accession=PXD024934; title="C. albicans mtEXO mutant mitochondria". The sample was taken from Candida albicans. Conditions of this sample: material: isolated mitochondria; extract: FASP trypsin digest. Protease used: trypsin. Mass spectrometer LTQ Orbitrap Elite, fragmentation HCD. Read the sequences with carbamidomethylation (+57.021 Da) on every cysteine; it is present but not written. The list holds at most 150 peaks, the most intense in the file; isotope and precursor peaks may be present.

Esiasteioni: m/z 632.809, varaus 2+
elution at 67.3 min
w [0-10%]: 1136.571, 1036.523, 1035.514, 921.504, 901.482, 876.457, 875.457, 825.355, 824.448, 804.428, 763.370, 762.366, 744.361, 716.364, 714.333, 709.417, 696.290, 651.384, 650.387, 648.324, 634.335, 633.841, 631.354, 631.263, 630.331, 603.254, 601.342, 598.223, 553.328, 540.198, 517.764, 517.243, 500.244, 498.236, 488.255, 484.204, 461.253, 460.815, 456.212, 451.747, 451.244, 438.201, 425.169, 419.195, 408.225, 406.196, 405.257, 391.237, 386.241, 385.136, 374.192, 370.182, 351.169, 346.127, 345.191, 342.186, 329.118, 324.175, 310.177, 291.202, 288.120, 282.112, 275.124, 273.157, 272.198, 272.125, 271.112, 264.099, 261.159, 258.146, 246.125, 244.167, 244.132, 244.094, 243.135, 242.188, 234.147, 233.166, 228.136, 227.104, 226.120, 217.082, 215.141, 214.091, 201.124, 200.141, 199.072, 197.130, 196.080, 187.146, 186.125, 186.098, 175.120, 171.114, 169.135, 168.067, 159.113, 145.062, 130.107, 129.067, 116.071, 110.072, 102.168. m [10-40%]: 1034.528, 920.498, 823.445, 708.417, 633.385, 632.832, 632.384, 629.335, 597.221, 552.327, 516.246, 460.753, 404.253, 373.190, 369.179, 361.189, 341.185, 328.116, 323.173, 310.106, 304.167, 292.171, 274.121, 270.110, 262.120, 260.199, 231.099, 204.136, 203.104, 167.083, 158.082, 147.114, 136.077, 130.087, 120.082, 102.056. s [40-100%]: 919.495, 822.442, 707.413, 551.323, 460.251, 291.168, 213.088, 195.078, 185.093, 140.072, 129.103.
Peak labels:
m/z 147.114: y1 +K
m/z 204.136: y2 +G
m/z 291.168: y3 +S
m/z 404.253: y4 +L
m/z 551.323: y5 +F
m/z 650.387: y6 +V
m/z 707.413: y7 +G
m/z 822.442: y8 +D
m/z 919.495: y9 +P
m/z 460.251: y9^2
m/z 1034.528: y10 +D
m/z 517.764: y10^2
m/z 231.099: b2 +ET
m/z 346.127: b3 +D
m/z 129.103: y1-H2O
m/z 130.087: y1-NH3
m/z 186.125: y2-H2O
m/z 273.157: y3-H2O
m/z 386.241: y4-H2O
m/z 804.428: y8-H2O
m/z 901.482: y9-H2O
m/z 451.244: y9-H2O^2
m/z 213.088: b2-H2O
m/z 328.116: b3-H2O
m/z 425.169: b4-H2O
m/z 540.198: b5-H2O
m/z 597.221: b6-H2O
m/z 696.290: b7-H2O
m/z 102.056: a1
m/z 203.104: a2
m/z 145.062: internal SG
m/z 199.072: internal TD-H2O
m/z 201.124: internal LS
m/z 217.082: internal TD
m/z 233.166: internal FL-CO
m/z 258.146: internal LSG
m/z 261.159: internal FL
m/z 270.110: internal PDG
m/z 272.125: internal DGV
m/z 304.167: internal GVF
m/z 369.179: internal PDGV
m/z 385.136: internal DPDG
m/z 419.195: internal DGVF
m/z 516.246: internal PDGVF
m/z 629.335: internal PDGVFL
m/z 120.082: imm(F)
m/z 130.107: y1-H2O 13C
m/z 214.091: b2-H2O 13C
m/z 271.112: internal PDG 13C
m/z 292.171: y3 13C
m/z 329.118: b3-H2O 13C
m/z 370.182: internal PDGV 13C
m/z 405.257: y4 13C
m/z 451.747: y9-H2O^2 13C
m/z 460.753: y9^2 13C
m/z 461.253: y9^2 13C2
m/z 552.327: y5 13C
m/z 553.328: y5 13C2
m/z 598.223: b6-H2O 13C
m/z 708.417: y7 13C
m/z 709.417: y7 13C2
m/z 823.445: y8 13C
m/z 824.448: y8 13C2
m/z 920.498: y9 13C
m/z 921.504: y9 13C2
Candidate sequences: {"ETDPDGVFLSGK": "99%"}
Modifications: none
Elemental formula: C55H85N13O21
Cleavages seen: 10 of 11
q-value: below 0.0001
From protein: D-arabinono-1,4-lactone oxidase (ALO1, O93852)
Precursor neutral mass: 1263.603 Da
Stretches of unproven order: E1-T2